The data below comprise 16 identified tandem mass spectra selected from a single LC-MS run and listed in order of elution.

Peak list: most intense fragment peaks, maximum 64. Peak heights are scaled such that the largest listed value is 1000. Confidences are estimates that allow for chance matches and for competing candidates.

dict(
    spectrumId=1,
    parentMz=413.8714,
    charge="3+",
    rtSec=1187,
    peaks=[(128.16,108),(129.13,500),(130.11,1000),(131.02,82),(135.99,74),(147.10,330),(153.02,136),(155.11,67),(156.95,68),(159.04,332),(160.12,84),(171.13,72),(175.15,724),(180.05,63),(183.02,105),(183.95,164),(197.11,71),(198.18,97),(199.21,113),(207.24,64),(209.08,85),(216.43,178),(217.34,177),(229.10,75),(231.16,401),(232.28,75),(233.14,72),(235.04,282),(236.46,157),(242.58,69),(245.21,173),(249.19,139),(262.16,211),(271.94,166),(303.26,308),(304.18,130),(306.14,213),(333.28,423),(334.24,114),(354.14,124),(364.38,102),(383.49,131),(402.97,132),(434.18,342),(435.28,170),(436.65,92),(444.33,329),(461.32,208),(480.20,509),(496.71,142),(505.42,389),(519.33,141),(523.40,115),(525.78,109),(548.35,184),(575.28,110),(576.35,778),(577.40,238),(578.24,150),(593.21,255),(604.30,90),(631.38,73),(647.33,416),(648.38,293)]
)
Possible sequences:
- M(+15.99)TTAATATTAGAR (confidence 0.90)
Explained peaks: 175.15 is y1; 249.19 is b2; 303.26 is y3; 383.49 is b8++; 434.18 is b9++; 575.28 is b6-H2O; 576.35 is y6; 577.40 is y6 13C; 593.21 is b6; 647.33 is y7

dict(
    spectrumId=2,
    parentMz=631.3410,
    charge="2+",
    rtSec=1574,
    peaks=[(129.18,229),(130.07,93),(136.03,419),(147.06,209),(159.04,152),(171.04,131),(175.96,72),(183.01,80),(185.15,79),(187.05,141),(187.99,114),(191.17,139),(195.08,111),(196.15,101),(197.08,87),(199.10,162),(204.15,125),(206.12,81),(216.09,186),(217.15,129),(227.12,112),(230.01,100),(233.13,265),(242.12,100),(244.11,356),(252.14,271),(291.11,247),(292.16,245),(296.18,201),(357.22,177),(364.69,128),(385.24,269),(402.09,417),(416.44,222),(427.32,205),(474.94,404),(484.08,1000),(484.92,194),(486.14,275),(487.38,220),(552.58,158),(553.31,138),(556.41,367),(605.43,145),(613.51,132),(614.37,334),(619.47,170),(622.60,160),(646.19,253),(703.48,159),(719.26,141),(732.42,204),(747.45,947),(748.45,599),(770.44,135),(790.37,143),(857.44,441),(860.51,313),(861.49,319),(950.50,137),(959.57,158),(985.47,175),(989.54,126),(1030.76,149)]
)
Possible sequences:
- ASDQITTELRK (confidence 0.99)
Explained peaks: 147.06 is y1; 159.04 is b2; 402.09 is b4; 622.60 is precursor-H2O++; 747.45 is y6; 748.45 is y6 13C; 860.51 is y7; 959.57 is b9

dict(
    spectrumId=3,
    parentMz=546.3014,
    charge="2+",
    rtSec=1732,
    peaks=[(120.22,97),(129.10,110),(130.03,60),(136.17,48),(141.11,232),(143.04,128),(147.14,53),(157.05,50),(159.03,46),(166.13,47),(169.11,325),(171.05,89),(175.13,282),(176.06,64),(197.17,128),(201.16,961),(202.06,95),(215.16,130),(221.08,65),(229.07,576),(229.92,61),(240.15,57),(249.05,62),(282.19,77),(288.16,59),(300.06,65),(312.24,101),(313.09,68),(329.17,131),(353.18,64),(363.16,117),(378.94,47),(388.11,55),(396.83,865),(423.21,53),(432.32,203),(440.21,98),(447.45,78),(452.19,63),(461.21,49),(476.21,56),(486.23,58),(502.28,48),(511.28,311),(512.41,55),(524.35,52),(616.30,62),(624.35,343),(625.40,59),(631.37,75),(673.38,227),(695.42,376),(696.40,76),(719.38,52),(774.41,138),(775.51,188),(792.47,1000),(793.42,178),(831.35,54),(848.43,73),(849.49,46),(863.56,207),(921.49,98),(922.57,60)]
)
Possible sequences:
- DIAPALAQHR (confidence 0.99)
Explained peaks: 157.05 is y1-H2O; 175.13 is y1; 201.16 is a2; 229.07 is b2; 282.19 is b3-H2O; 300.06 is b3; 312.24 is y2; 396.83 is y7++; 423.21 is y3-NH3; 432.32 is y8++; 440.21 is y3; 511.28 is y4; 512.41 is y4 13C; 624.35 is y5; 625.40 is y5 13C; 695.42 is y6; 696.40 is y6 13C; 774.41 is y7-H2O; 775.51 is y7-NH3; 792.47 is y7; 793.42 is y7 13C; 863.56 is y8

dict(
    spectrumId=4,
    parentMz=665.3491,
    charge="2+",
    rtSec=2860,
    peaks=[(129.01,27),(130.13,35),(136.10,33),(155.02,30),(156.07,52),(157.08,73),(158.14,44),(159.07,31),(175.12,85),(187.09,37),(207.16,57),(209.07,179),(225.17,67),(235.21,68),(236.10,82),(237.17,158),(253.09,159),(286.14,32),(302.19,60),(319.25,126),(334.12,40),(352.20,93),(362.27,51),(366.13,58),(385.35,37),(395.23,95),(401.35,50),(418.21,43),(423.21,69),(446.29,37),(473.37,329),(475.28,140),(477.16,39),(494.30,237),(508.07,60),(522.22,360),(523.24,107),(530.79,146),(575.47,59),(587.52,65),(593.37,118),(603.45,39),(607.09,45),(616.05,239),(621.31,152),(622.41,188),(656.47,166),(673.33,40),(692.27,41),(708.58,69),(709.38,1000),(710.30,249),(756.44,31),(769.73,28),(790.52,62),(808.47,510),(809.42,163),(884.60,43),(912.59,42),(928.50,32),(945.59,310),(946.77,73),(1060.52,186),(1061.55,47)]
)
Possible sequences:
- VGLDHVSFGVGSR (confidence 0.99)
Explained peaks: 175.12 is y1; 302.19 is y3-NH3; 319.25 is y3; 385.35 is b4; 418.21 is y4; 473.37 is y9++; 475.28 is y5; 494.30 is a5; 522.22 is b5; 523.24 is b5 13C; 530.79 is y10++; 587.52 is y11++; 593.37 is a6; 603.45 is b6-H2O; 616.05 is y12++; 621.31 is b6; 622.41 is y6; 656.47 is precursor-H2O++; 692.27 is y7-NH3; 709.38 is y7; 710.30 is y7 13C; 790.52 is y8-H2O; 808.47 is y8; 809.42 is y8 13C; 912.59 is b9; 928.50 is y9-NH3; 945.59 is y9; 946.77 is y9 13C; 1060.52 is y10; 1061.55 is y10 13C

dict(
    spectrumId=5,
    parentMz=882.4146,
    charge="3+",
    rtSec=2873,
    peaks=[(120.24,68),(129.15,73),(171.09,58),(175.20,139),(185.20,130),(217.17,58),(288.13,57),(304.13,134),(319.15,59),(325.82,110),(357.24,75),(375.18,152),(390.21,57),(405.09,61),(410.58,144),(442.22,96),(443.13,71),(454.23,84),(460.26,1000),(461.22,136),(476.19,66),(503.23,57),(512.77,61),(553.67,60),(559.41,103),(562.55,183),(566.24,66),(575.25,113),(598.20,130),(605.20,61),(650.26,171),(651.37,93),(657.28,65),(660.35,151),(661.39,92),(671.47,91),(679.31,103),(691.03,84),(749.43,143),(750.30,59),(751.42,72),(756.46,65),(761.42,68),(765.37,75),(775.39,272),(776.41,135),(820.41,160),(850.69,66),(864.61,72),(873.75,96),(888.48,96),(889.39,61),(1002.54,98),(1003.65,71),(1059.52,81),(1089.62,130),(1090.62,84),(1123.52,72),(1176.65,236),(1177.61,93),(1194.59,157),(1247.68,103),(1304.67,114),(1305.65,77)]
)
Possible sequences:
- RM(+15.99)QAM(+15.99)VASTDAFGASSNIDTVPTSR (confidence 0.99)
Explained peaks: 120.24 is immonium F; 129.15 is a1; 175.20 is y1; 304.13 is b2; 325.82 is b5++; 375.18 is b6++; 442.22 is y4-H2O; 454.23 is b8++; 460.26 is y4; 461.22 is y4 13C; 503.23 is b4; 559.41 is y5; 562.55 is b10++; 650.26 is b5; 651.37 is b5 13C; 660.35 is y6; 671.47 is b12++; 691.03 is b13-H2O++; 749.43 is b6; 750.30 is b6 13C; 775.39 is y7; 776.41 is y7 13C; 820.41 is b7; 888.48 is y8; 1002.54 is y9; 1003.65 is y9 13C; 1089.62 is y10; 1090.62 is y10 13C; 1123.52 is b10; 1176.65 is y11; 1177.61 is y11 13C; 1194.59 is b11; 1247.68 is y12; 1304.67 is y13; 1305.65 is y13 13C

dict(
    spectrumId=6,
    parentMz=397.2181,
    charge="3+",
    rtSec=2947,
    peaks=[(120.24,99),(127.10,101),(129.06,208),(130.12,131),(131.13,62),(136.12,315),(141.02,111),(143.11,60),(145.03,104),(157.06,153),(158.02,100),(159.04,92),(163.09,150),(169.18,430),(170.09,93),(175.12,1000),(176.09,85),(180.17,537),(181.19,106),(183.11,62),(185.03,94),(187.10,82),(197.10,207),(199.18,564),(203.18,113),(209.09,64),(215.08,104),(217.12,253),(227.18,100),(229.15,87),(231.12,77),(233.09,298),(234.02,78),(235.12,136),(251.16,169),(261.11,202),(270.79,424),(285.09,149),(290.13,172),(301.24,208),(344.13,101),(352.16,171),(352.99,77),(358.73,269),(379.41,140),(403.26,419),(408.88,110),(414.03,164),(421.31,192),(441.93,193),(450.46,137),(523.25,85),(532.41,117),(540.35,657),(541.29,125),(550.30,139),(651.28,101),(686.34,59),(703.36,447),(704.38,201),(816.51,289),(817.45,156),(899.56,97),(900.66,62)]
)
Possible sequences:
- LIM(+15.99)LYHLDR (confidence 0.99)
Explained peaks: 136.12 is immonium Y; 175.12 is y1; 199.18 is a2; 209.09 is b2-H2O; 227.18 is b2; 235.12 is b4-H2O++ or y5+++; 270.79 is y4++; 290.13 is y2; 352.16 is y5++; 403.26 is y3; 408.88 is y6++; 441.93 is b7-H2O++; 523.25 is y4-NH3; 540.35 is y4; 541.29 is y4 13C; 686.34 is y5-NH3; 703.36 is y5; 704.38 is y5 13C; 816.51 is y6; 817.45 is y6 13C

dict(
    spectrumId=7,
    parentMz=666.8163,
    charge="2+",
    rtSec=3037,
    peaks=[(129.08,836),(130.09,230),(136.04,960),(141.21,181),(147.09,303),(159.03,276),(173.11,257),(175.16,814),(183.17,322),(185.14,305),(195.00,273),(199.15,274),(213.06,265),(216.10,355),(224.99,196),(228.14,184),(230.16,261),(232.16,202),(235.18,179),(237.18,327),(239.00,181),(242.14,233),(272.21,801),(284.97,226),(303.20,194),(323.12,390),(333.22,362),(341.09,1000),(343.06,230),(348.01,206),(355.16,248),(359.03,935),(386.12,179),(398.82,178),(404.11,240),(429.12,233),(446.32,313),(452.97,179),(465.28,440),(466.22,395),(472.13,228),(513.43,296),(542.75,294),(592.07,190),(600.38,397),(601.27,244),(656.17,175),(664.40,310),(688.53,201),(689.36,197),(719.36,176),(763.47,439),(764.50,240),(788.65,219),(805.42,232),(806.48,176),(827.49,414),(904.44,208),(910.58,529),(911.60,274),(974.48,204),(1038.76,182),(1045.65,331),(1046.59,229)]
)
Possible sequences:
- ETQFYAM(+15.99)LGTR (confidence 0.99)
Explained peaks: 136.04 is immonium Y; 175.16 is y1; 213.06 is b2-H2O; 333.22 is y3; 341.09 is b3-H2O; 446.32 is y4; 664.40 is y6; 827.49 is y7; 974.48 is y8

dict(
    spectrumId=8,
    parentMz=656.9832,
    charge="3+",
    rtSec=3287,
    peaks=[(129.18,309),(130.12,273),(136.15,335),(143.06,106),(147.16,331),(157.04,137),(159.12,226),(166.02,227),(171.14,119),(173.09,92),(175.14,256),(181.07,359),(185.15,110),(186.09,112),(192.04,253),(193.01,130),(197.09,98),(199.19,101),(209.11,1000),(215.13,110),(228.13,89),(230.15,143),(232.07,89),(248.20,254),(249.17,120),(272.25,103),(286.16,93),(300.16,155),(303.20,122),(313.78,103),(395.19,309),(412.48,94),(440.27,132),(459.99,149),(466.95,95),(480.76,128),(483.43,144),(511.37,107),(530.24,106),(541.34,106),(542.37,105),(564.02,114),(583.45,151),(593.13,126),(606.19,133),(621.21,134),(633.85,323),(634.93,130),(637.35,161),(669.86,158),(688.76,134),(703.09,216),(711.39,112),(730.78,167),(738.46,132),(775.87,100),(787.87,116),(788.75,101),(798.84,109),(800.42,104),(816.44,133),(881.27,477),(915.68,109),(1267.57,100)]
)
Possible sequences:
- AHWDDEELRWHVFTK (confidence 0.99)
Explained peaks: 129.18 is y1-H2O; 147.16 is y1; 159.12 is immonium W; 181.07 is a2; 209.11 is b2; 230.15 is y2-H2O; 248.20 is y2; 395.19 is y3 or b3; 669.86 is b10++; 738.46 is b11++; 787.87 is b12++ or y12++; 800.42 is y6-NH3; 881.27 is y13++

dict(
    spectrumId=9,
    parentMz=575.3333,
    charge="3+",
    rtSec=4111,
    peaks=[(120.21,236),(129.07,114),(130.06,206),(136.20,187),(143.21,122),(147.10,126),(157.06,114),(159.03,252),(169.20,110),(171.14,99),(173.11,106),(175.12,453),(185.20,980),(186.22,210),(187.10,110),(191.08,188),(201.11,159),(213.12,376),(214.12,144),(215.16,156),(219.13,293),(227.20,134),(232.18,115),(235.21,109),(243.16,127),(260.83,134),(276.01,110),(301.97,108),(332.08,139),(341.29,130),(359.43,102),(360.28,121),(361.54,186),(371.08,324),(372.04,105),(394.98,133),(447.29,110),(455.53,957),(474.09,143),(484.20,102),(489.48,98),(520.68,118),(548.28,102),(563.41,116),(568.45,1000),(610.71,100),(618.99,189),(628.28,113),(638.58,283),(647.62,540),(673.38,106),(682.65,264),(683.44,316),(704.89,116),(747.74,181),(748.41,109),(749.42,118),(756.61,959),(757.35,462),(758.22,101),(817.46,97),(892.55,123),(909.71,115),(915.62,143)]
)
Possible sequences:
- LVFAGTPEPALPSLRR (confidence 0.99)
Explained peaks: 120.21 is immonium F; 175.12 is y1; 185.20 is a2; 213.12 is b2; 360.28 is b3; 455.53 is y8++; 568.45 is y10++; 618.99 is y11++; 628.28 is y5; 647.62 is y12++; 756.61 is y14++; 909.71 is y8

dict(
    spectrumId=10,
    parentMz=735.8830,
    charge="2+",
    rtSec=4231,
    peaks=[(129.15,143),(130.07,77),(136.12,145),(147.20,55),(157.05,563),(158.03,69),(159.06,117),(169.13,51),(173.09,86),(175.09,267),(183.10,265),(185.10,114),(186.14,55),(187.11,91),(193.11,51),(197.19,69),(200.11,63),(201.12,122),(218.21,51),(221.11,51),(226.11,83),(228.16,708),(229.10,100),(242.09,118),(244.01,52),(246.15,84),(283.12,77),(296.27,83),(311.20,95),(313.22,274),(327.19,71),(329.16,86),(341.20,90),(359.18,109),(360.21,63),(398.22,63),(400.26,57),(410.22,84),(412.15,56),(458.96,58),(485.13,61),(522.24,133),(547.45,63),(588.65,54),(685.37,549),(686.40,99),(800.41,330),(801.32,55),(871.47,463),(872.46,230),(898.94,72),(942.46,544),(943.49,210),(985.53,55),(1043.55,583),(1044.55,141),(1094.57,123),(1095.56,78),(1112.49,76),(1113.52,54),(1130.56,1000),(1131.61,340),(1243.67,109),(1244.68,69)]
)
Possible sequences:
- VGALSTAADYYLAR (confidence 0.99)
Explained peaks: 129.15 is a2; 136.12 is immonium Y; 157.05 is b2; 175.09 is y1; 200.11 is a3; 228.16 is b3; 246.15 is y2; 313.22 is a4; 341.20 is b4; 359.18 is y3; 400.26 is a5; 410.22 is b5-H2O; 522.24 is y4 or y9++; 685.37 is y5; 800.41 is y6; 801.32 is y6 13C; 871.47 is y7; 872.46 is y7 13C; 942.46 is y8; 943.49 is y8 13C; 1043.55 is y9; 1044.55 is y9 13C; 1094.57 is b11-H2O; 1095.56 is b11-H2O 13C; 1112.49 is b11; 1130.56 is y10; 1131.61 is y10 13C; 1243.67 is y11; 1244.68 is y11 13C

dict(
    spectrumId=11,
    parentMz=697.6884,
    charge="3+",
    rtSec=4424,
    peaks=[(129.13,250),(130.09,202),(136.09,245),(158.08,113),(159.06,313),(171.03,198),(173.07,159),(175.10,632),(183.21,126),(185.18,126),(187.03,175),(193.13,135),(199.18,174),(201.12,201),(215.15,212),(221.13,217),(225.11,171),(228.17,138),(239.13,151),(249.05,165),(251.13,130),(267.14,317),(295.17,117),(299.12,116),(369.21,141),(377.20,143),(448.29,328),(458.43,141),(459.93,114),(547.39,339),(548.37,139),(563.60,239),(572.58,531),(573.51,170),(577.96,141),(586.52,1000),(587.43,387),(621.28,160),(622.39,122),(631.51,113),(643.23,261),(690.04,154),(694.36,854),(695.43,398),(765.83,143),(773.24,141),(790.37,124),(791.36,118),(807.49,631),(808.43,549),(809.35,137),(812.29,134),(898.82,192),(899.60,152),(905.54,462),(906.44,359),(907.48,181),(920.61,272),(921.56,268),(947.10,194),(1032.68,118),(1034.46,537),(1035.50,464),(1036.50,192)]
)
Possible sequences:
- EIYRIDDEHLLFVASDR (confidence 0.99)
Explained peaks: 136.09 is immonium Y; 175.10 is y1; 215.15 is a2; 377.20 is y3; 448.29 is y4; 547.39 is y5; 548.37 is y5 13C; 572.58 is b14+++; 586.52 is b9++; 694.36 is y6; 695.43 is y6 13C; 773.24 is b12++; 790.37 is b6; 807.49 is y7; 905.54 is b7; 920.61 is y8; 1034.46 is b8

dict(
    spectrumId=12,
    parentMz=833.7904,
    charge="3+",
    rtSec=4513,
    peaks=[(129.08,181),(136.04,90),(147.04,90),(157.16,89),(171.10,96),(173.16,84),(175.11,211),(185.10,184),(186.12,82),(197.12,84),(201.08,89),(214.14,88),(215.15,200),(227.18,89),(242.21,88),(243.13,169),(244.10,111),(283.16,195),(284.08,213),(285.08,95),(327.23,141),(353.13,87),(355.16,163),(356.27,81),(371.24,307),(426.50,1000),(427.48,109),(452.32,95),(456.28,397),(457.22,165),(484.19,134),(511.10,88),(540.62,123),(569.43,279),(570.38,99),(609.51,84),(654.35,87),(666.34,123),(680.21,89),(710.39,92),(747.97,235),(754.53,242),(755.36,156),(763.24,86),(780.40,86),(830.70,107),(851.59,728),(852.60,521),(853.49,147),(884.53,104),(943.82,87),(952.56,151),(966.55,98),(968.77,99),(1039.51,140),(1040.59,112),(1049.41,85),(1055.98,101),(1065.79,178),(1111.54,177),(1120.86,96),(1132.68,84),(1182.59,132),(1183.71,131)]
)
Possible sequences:
- LEQLLDEHANVSALDPGKLPAIR (confidence 0.99)
Explained peaks: 157.16 is y1-H2O; 175.11 is y1; 215.15 is a2; 243.13 is b2; 371.24 is b3; 426.50 is y8++; 456.28 is y4; 457.22 is y4 13C; 569.43 is y5; 570.38 is y5 13C; 754.53 is y7; 851.59 is y8; 966.55 is y9

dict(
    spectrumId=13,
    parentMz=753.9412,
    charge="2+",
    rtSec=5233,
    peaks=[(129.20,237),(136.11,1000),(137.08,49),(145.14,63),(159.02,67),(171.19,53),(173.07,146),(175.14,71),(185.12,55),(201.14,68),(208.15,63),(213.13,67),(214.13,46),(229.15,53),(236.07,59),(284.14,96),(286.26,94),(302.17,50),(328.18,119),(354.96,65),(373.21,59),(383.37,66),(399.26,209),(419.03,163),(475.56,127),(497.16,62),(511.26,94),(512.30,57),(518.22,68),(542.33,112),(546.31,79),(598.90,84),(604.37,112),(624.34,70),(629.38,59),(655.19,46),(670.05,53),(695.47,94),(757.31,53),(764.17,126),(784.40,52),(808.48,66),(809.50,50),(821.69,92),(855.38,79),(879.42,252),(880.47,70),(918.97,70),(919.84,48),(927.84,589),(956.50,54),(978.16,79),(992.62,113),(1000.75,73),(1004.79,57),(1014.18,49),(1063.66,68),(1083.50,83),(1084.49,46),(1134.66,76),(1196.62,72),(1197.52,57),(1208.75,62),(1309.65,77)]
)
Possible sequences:
- STIAAALALALAAHGR (confidence 0.99)
Explained peaks: 171.19 is b2-H2O; 175.14 is y1; 284.14 is b3-H2O; 302.17 is b3; 373.21 is b4; 511.26 is y5; 624.34 is y6; 695.47 is y7; 808.48 is y8; 879.42 is y9; 880.47 is y9 13C; 992.62 is y10; 1063.66 is y11; 1134.66 is y12

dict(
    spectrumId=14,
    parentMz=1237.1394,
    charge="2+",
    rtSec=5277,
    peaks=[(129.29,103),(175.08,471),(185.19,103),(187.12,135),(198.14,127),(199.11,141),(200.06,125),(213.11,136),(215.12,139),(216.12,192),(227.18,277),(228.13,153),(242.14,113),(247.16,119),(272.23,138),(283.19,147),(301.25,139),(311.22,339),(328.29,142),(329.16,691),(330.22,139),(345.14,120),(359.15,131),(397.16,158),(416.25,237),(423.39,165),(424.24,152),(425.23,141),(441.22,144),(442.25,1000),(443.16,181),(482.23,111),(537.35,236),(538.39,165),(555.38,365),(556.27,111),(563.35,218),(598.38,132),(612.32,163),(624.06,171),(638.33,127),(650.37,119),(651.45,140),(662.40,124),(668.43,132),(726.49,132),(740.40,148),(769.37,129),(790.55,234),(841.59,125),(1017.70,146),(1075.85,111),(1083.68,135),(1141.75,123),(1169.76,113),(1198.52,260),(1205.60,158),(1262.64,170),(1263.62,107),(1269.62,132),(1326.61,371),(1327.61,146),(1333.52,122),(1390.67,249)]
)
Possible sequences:
- NTILILTSNLGAGGNEDQVM(+15.99)AAVR (confidence 0.99)
Explained peaks: 175.08 is y1; 198.14 is b2-H2O; 199.11 is b2-NH3; 216.12 is b2; 301.25 is a3; 311.22 is b3-H2O; 329.16 is b3; 345.14 is y3; 416.25 is y4; 442.25 is b4; 443.16 is b4 13C; 537.35 is b5-H2O; 555.38 is b5; 556.27 is b5 13C; 563.35 is y5; 650.37 is b6-H2O; 651.45 is b6-NH3; 662.40 is y6; 668.43 is b6; 769.37 is b7; 790.55 is y7; 1083.68 is b10; 1205.60 is y11; 1262.64 is y12; 1263.62 is y12 13C; 1333.52 is y13; 1390.67 is y14

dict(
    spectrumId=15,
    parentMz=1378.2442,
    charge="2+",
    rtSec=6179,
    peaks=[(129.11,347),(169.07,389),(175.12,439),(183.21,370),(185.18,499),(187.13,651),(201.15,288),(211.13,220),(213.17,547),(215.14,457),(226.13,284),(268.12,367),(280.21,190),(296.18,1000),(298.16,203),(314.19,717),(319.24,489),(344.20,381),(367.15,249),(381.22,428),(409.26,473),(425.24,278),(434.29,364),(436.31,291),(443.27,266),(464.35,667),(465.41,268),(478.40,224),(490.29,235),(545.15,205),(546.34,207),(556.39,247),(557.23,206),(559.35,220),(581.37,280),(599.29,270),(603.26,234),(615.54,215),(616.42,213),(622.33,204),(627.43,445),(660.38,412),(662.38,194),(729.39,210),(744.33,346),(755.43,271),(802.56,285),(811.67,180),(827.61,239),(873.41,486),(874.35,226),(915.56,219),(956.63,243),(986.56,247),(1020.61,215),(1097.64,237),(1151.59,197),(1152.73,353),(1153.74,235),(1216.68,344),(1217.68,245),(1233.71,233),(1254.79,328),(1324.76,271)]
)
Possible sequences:
- LAPLGPVYQAGTLSGNPVAM(+15.99)AAGLTTLR (confidence 0.90)
Explained peaks: 175.12 is y1; 185.18 is b2; 367.15 is a4; 434.29 is b5-H2O; 490.29 is y4; 603.26 is y5; 660.38 is y6; 802.56 is y8; 811.67 is b8; 873.41 is y18++; 1020.61 is y10; 1151.59 is b12-NH3; 1152.73 is y23++; 1216.68 is y12; 1217.68 is y12 13C

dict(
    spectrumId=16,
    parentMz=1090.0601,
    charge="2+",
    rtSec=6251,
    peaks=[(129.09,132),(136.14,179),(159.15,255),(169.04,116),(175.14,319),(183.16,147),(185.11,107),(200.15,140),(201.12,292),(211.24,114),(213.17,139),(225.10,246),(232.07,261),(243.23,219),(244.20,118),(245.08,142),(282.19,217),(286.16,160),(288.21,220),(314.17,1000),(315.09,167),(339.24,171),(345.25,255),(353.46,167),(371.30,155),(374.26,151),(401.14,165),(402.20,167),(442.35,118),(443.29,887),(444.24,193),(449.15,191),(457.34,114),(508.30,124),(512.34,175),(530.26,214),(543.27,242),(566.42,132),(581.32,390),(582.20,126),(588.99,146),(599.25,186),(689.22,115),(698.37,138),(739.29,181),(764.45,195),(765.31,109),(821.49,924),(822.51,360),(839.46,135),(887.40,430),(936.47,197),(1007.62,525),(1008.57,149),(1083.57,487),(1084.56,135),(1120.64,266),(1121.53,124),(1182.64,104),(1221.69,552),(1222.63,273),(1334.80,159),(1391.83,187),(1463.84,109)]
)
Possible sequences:
- (+42.01)-SIAESSVPIAVPVPTGGDDPTK (confidence 0.90)
Explained peaks: 129.09 is y1-H2O; 225.10 is b2-H2O; 243.23 is b2; 286.16 is a3; 314.17 is b3; 345.25 is y3; 442.35 is y4-H2O; 443.29 is b4; 444.24 is b4 13C; 512.34 is b5-H2O; 530.26 is b5; 599.25 is b6-H2O; 689.22 is y7; 698.37 is b7-H2O; 887.40 is y9; 1083.57 is y11; 1084.56 is y11 13C; 1182.64 is y12; 1463.84 is y15

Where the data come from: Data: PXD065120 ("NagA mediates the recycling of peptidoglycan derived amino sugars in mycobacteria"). The sample was prepared from Mycolicibacterium smegmatis. Experimental condition: material: whole cells; medium: Middlebrook 7H9; time: mid-exponential phase (OD600 0.8); genotype: nagA deletion mutant. Digestion enzyme: trypsin. Instrument: Orbitrap Fusion. The fragment scans are low resolution (about ±0.5 m/z).